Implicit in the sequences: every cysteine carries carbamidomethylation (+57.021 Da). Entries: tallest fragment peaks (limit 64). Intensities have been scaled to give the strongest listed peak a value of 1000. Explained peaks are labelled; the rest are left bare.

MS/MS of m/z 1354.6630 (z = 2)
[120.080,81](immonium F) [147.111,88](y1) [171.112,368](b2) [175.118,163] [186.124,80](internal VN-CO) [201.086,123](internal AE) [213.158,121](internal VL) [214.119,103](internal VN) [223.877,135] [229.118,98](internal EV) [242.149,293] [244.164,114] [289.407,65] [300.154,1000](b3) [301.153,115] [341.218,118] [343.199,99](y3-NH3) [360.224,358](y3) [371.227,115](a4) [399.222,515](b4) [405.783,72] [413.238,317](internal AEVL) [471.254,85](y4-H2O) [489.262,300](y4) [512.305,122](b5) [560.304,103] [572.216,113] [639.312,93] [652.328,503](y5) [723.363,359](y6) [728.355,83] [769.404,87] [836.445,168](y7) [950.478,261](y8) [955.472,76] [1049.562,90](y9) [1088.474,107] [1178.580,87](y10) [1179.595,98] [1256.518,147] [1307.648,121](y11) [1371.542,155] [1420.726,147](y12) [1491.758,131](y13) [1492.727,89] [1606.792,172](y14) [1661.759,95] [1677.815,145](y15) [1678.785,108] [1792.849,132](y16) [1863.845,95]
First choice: VAEVLFDAADAN[Deamidated]AIEEVNLAYENVK [confident]
Calculated mass: 2707.3229 Da; Precursor mass error: -4.2 ppm; Intensity explained: 71%; Backbone bonds with an ion: 19 of 24; Protein match: Cytoplasmic dynein 1 heavy chain 1 (Dync1h1, Q9JHU4)

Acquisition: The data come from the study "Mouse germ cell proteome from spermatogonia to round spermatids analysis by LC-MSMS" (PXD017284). Source organism: Mus musculus. Recorded for this sample: material: male germ cells; fraction: fraction 1. The digest was prepared with trypsin. These are HCD spectra acquired on Q Exactive HF.